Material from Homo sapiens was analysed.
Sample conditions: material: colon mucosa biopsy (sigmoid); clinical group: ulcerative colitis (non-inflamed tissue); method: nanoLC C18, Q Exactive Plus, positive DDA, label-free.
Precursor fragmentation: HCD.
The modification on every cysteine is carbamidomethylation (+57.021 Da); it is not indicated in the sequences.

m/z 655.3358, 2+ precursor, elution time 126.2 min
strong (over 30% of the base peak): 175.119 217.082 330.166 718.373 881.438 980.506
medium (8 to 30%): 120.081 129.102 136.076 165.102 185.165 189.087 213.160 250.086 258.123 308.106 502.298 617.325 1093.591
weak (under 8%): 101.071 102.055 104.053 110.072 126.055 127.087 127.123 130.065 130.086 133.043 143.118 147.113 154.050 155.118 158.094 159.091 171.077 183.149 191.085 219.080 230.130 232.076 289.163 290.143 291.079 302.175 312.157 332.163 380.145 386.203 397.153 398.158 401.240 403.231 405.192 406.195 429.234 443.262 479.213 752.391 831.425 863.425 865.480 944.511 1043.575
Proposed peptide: SELVYTDVLDR
Reliability: confident
Modified residues: none | Mass error: +0.7 ppm | Backbone bonds with an ion: 9 of 10 | Protein match: Marginal zone B- and B1-cell-specific protein (MZB1, Q8WU39) | Protein's organism: Homo sapiens | Order taken from the database: S1-E2
Identified fragments: {"immonium E": 102.055, "immonium Y": 136.076, "y1-NH3": 158.094, "y1": 175.119, "int. LV-CO": 185.165, "a2": 189.087, "int. LV": 213.160, "b2": 217.082, "y2": 290.143, "a3": 302.175, "b3-H2O": 312.157, "b3": 330.166, "int. YTD": 380.145, "y3-NH3": 386.203, "a4": 401.240, "y3": 403.231, "b4": 429.234, "int. VYTD": 479.213, "y4": 502.298, "y5": 617.325, "y6": 718.373, "y7-H2O": 863.425, "y7": 881.438, "y8": 980.506, "y9": 1093.591}